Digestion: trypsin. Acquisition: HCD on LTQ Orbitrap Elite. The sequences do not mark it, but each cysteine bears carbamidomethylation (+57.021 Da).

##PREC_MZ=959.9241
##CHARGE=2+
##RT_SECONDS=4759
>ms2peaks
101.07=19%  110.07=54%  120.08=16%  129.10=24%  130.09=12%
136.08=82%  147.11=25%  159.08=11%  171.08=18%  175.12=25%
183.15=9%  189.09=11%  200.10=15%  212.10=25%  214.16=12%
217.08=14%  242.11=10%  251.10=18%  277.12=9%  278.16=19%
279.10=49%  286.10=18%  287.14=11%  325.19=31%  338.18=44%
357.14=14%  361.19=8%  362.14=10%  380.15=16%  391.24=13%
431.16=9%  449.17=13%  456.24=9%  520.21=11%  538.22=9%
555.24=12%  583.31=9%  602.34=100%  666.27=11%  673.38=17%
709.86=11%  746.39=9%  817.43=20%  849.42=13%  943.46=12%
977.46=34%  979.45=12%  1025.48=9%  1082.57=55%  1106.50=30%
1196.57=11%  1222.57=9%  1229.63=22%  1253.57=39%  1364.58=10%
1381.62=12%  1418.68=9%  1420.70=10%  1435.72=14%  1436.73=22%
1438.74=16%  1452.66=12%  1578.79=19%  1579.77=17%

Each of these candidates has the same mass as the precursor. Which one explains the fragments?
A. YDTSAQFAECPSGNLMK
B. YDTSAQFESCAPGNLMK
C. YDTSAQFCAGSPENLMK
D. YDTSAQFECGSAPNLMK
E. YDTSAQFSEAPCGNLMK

Answer: D, YDTSAQFECGSAPNLMK.

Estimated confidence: firm
Ions assigned:
101.07 → imm. Q
120.08 → imm. F
129.10 → y(1)-H2O
130.09 → y(1)-NH3
136.08 → imm. Y
147.11 → y(1)
159.08 → int(SA)
171.08 → int(TS-H2O)
189.09 → int(TS)
200.10 → int(AQ)
212.10 → int(PN)
217.08 → int(DT)
251.10 → a(2)
277.12 → int(FE)
278.16 → y(2)
279.10 → b(2)
287.14 → int(SAQ)
325.19 → int(PNL)
362.14 → b(3)-H2O
380.15 → b(3)
391.24 → y(3)
449.17 → b(4)-H2O
520.21 → b(5)-H2O
538.22 → b(5)
602.34 → y(5)
666.27 → b(6)
673.38 → y(6)
817.43 → y(8)
977.46 → y(9)
1106.50 → y(10)
1253.57 → y(11)
1381.62 → y(12)
1452.66 → y(13)